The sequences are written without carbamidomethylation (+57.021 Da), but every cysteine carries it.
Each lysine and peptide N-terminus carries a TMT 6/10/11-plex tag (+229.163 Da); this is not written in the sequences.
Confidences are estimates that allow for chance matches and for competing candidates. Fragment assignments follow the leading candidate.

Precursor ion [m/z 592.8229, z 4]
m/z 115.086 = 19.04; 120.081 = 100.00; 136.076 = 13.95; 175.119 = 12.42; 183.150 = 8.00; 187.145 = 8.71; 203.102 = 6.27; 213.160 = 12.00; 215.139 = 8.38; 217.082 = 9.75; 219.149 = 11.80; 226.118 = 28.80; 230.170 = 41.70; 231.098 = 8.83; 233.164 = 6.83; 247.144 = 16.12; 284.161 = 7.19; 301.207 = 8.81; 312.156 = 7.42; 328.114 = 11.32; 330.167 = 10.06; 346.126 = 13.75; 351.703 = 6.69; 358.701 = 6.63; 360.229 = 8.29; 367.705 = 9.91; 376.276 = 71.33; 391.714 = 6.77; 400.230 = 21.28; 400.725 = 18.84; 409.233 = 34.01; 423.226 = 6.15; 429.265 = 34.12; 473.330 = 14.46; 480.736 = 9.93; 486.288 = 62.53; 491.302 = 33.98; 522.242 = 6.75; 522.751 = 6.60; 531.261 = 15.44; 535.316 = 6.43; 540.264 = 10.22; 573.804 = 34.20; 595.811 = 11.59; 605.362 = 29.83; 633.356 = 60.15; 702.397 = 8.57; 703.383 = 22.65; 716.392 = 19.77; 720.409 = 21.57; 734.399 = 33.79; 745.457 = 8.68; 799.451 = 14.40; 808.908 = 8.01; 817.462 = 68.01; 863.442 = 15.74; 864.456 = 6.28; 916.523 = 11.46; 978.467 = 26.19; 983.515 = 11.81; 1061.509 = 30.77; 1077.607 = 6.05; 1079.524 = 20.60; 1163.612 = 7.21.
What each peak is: 120.08 -> immonium F, 376.28 -> y1, 817.46 -> y5, 486.29 -> b3, 633.36 -> b4, 230.17 -> intact tag, 429.27 -> b2, 409.23 -> y5(2+), 491.30 -> y2, 734.40 -> b5, 1061.51 -> b8-18, 605.36 -> a4, 226.12 -> PQ internal, 978.47 -> b7, 703.38 -> y4-17, 720.41 -> y4, 400.23 -> y5-18(2+), 1079.52 -> b8, 716.39 -> b5-18, 400.73 -> y5-17(2+), 247.14 -> VF internal, 863.44 -> b6, 799.45 -> y5-18, 346.13 -> TED internal, 213.16 -> IV internal, 219.15 -> VF-28 internal, 328.11 -> TED-18 internal, 330.17 -> DTI internal, 217.08 -> DT internal, 231.10 -> TE internal, 301.21 -> b1, 187.15 -> TI-28 internal, 702.40 -> y4-18, 215.14 -> TI internal, 360.23 -> IVF internal, 312.16 -> DTI-18 internal, 351.70 -> y4-18(2+), 203.10 -> TE-28 internal, 1077.61 -> y7
Leading candidate: AQGFTEDTIVFLPQTDK [very high, 99%]
Modifications: only the fixed ones; Formula: C102[13C]8H172N22[15N]2O33; Theoretical neutral mass: 2367.2728 Da; Bonds covered: 13 of 16; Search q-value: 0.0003; Species: Homo sapiens

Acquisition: Origin (species): Homo sapiens. Vitreous lysed with protease and phosphatase inhibitors, acetone-precipitated, trypsin-digested, TMT-labelled, high-pH RP fractionated into 9 fractions, IMAC phosphopeptide enrichment; nanoLC-MS/MS on Orbitrap Exploris 480 with FAIMS, DDA HCD. The sample: material: vitreous humor. The proteins underwent trypsin digestion. Mass spectrometer Orbitrap Exploris 480, fragmentation HCD.